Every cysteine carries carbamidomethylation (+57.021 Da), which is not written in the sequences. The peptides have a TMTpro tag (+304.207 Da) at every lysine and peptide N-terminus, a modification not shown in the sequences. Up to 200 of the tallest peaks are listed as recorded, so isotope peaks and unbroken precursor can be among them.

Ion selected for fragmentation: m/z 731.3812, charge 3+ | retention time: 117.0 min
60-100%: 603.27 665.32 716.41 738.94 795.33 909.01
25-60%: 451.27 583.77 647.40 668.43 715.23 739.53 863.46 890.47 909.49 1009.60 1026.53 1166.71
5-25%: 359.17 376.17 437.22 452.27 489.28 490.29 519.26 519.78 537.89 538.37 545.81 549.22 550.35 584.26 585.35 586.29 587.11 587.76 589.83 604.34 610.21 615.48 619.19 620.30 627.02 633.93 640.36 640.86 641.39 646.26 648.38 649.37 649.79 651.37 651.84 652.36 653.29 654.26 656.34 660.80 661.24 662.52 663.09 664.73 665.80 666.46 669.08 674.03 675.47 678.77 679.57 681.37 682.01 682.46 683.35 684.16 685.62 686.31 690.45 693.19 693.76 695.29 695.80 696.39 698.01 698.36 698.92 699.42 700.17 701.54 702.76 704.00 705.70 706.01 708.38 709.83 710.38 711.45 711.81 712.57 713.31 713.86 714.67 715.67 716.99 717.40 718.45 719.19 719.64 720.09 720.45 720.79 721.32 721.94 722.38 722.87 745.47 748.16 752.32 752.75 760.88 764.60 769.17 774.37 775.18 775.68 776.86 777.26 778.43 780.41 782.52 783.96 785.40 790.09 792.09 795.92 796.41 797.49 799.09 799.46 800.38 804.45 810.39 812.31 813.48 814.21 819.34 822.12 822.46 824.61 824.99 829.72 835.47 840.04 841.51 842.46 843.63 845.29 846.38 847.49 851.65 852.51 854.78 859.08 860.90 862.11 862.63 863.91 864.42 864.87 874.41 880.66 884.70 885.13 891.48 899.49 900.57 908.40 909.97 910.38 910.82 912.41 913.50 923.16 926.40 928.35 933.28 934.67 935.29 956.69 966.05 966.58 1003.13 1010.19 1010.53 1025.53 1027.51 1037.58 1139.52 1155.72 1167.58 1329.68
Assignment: QTIAGDFEYFLNLNSR (99%)
Modified residues: only the fixed ones
Matched intensity: 37%
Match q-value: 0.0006
Precursor neutral mass: 2191.122 Da
Residues whose order the peaks leave open: Q1-I3, A4-D6
Annotated peaks: 376.17 = y3, 489.28 = y4, 603.27 = y5, 716.41 = y6, 863.46 = y7, 1026.53 = y8, 647.40 = b3, 890.47 = b6, 1037.58 = b7, 1166.71 = b8, 583.77 = b8++, 1329.68 = b9, 665.32 = b9++, 738.94 = b10++, 795.33 = b11++, 909.01 = b13++, 966.05 = b14++, 1009.60 = b15++, 586.29 = y5-NH3, 698.36 = y6-H2O, 359.17 = y3-NH3 or y6++, 490.29 = y4 iso1, 587.11 = y5-NH3 iso1, 604.34 = y5 iso1, 648.38 = b3 iso1, 891.48 = b6 iso1, 1027.51 = y8 iso1, 1167.58 = b8 iso1

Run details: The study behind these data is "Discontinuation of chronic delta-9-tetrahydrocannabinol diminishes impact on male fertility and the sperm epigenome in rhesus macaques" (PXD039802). Species: Macaca mulatta. Sample conditions: run type: fraction series; material: seminal fluid; mixed conditions: pre-THC, moderate THC, heavy THC and post-discontinuation samples plus pooled reference. Digestion protease: trypsin. Mass spectrometer: Orbitrap Fusion. Expect fragment mass errors of up to 0.5 m/z.